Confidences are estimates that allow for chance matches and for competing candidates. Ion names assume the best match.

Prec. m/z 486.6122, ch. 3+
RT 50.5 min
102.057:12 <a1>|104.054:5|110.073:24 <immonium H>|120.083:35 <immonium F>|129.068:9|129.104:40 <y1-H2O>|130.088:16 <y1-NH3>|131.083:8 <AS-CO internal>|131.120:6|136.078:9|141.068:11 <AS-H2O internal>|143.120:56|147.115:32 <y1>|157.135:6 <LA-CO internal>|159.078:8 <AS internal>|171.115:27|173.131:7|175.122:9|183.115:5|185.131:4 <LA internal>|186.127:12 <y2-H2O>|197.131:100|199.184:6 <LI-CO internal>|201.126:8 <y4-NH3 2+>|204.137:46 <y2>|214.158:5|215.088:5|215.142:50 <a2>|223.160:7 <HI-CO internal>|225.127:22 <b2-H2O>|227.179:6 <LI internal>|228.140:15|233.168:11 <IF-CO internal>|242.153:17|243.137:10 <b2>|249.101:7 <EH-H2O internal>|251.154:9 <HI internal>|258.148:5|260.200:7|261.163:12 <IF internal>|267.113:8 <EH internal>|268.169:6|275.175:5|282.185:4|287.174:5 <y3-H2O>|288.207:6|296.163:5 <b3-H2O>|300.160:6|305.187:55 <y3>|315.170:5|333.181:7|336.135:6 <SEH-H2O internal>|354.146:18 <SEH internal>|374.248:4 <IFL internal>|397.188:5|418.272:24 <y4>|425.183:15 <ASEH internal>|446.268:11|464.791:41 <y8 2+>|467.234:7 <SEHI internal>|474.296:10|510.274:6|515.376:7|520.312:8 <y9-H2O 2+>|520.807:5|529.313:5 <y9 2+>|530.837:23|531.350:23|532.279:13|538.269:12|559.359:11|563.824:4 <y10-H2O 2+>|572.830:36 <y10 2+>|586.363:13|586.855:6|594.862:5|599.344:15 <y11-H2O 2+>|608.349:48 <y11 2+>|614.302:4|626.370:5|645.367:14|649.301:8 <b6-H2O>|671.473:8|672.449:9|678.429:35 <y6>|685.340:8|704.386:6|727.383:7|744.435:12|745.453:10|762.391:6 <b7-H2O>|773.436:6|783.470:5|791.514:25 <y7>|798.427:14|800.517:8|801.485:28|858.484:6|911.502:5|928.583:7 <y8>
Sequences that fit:
- ELASEHIFLITGK 99%
Modified residues: none | Calculated monoisotopic mass: 1456.7926 Da | Share of listed intensity explained: 55%

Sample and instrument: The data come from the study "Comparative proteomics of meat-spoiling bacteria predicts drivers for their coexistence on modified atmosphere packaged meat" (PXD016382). Enzymatic digestion was performed using trypsin. Instrument: Q Exactive HF-X; fragmentation: HCD.